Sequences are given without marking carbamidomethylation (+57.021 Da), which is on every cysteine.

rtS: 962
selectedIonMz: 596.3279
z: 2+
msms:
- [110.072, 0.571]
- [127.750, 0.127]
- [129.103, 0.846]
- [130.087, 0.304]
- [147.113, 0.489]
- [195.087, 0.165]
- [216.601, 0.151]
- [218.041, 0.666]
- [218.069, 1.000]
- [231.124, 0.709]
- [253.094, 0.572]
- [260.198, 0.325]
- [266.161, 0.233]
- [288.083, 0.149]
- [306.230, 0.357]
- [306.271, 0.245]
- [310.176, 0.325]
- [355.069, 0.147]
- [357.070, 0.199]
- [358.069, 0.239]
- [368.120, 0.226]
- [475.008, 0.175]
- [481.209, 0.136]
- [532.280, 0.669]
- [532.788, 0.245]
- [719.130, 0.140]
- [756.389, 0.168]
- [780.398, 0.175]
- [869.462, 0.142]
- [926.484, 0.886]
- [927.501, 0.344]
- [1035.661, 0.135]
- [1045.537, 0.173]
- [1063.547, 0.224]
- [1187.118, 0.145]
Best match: KHGLTHEELK
Est. probability: 0.99
Formula: C52H86N16O16; Theoretical neutral mass: 1190.6408 Da; Bonds covered: 6 of 9; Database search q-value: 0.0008; From protein: Thyroid hormone receptor-associated protein 3 (Thrap3, Q569Z6); Residues: 685-694; Order taken from the database: T5-E8
Identified fragments:
  147.113 y1
  260.198 y2
  756.389 y6
  869.462 y7
  926.484 y8
  1063.547 y9
  532.280 y9++
  266.161 b2
  1045.537 b9
  129.103 y1-H2O
  130.087 y1-NH3
  110.072 imm. H

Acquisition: The sample is from Mus musculus. Experimental condition: material: liver nuclei (MNase-digested chromatin extract); genotype: FLAG-HA-H3.3A heterozygous; treatment: native anti-HA pull-down (bait FLAG-HA-H3.3A nucleosomes); time: CT20; setting: constant darkness after 12 h light-dark entrainment. Digestion of the proteins employed trypsin. The mass spectrometer was Q Exactive HF.